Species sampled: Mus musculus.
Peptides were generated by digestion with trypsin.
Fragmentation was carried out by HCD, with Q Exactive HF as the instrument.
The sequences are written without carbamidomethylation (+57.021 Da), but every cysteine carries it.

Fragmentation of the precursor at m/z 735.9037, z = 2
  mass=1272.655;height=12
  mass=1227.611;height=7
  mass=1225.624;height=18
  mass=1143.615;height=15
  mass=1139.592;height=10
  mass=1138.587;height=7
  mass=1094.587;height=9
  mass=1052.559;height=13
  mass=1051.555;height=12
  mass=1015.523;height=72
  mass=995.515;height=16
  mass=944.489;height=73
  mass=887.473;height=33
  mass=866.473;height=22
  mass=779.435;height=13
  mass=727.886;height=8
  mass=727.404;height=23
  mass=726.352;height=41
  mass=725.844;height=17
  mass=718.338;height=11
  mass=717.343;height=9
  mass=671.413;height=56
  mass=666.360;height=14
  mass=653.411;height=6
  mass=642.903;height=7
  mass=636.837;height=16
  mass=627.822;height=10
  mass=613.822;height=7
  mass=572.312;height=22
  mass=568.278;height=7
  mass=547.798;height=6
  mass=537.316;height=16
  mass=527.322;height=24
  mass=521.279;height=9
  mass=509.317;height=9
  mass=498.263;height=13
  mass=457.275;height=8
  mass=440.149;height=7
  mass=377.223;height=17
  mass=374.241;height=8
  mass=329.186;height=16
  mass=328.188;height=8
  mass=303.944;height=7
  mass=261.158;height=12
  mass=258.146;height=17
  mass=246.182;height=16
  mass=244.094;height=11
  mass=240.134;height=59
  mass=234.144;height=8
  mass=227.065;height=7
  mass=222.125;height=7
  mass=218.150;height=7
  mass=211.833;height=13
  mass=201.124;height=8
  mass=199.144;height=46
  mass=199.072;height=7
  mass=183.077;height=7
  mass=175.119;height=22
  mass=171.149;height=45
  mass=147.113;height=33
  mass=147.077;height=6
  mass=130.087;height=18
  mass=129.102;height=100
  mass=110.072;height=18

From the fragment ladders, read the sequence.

Precursor (2+) at m/z 735.9037: neutral mass 1469.793 Da.

The y-ion series, read from the C-terminus, with a start of 19.018 (water plus a proton):
y1 147.113: +128.095 = K
y2 246.182: +99.069 = V
y3 377.223: +131.041 = M
y 887.473: +510.250 = an unresolved gap
y 944.489: +57.016 = G
y 1015.523: +71.034 = A
y 1143.615: +128.092 = K
y 1272.655: +129.040 = E
How far from the last y ion to MH+? 198.15 = perhaps V + V

b fragments, read from the N-terminus, starting with one proton (1.007):
b2 199.144: +198.137 = perhaps V + V
b3 328.188: +129.044 = E
b5 527.322: +199.134 = tentatively A + K, order unknown
b 995.515: +468.193 = an unresolved gap
b 1094.587: +99.072 = V
b 1225.624: +131.037 = M
The last b ion falls 227.17 short of MH+ minus water, which corresponds to tentatively K + V, order unknown

Between the cleavages of b 995.515 and y 887.473, by the precursor mass: 411.18 = an unresolved gap

Combined: [198.137]EKAG[411.18]VMVK. These steps give only the mass of each gap.

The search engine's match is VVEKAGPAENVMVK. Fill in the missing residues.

198.137: VV, 198.137 by calculation
411.18: PAEN, 411.175 by calculation
Whole peptide: calculated 1469.791 Da, measured 1469.793.

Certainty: 99%
Annotated peaks: 129.102 is y1-H2O | 130.087 is y1-NH3 | 147.113 is y1 | 171.149 is a2 | 199.144 is b2 | 240.134 is EK-H2O internal | 246.182 is y2 | 258.146 is EK internal | 328.188 is b3 | 377.223 is y3 | 498.263 is b10²⁺ | 509.317 is b5-H2O | 527.322 is b5 | 547.798 is b11²⁺ | 572.312 is y11²⁺ | 627.822 is y12-H2O²⁺ | 636.837 is y12²⁺ | 887.473 is y8 | 944.489 is y9 | 995.515 is b10 | 1015.523 is y10 | 1094.587 is b11 | 1143.615 is y11 | 1225.624 is b12 | 1272.655 is y12
Further peaks fit a co-eluting peptide: QDSSGQSLESFKR (2+, m/z 734.86): 175.119 is y1 | 244.094 is b2 | 537.316 is y4 | 666.360 is y5 | 866.473 is y7 | 1051.555 is y9 | 1138.587 is y10